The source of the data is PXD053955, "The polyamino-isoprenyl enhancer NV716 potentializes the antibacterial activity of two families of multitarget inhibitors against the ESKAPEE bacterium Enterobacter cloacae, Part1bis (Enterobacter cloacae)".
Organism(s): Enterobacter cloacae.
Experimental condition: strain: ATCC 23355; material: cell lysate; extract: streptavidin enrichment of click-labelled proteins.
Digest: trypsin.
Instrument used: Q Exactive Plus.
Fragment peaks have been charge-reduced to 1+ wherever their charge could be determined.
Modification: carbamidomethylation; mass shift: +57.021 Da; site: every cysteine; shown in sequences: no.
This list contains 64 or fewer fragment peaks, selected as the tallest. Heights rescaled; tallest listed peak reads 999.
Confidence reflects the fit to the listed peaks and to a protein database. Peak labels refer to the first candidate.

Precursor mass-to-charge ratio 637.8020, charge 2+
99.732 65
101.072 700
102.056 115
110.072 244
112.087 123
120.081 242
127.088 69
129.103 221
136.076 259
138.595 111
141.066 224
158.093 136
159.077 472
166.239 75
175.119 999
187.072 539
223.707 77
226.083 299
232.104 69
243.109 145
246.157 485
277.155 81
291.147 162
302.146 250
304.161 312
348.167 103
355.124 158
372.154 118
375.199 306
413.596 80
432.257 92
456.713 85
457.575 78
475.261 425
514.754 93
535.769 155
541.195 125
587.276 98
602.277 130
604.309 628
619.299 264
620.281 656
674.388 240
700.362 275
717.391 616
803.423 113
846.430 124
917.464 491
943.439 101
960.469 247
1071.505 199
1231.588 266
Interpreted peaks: y(1) +R 175.119 | y(2) +E 304.161 | y(3) +K(+43.01) 475.261 | y(4) +E 604.309 | y(5) +L 717.391 | y(6) +E 846.430 | y(7) +N 960.469 | b(2) +GE 187.072 | y(1)-NH3 158.093 | y(4)-NH3 587.276 | y(5)-NH3 700.362 | y(7)-NH3 943.439 | y(8)-NH3 1071.505 | y(8)-H2O++ 535.769 | b(5)-NH3 541.195 | a(2) 159.077 | internal QN 243.109 | internal EQN 372.154 | Imm-Q 101.072 | Imm-E 102.056 | Imm-R-NH3 112.087
Possible sequences:
#1 GEQNELEK(+43.01)ER (confidence 0.90)
Elemental formula: C50H83N17O22; Mass error: -0.3 ppm; Bond coverage: 8 of 9; Measured neutral mass: 1273.589 Da; Stretches of unproven order: G1-E2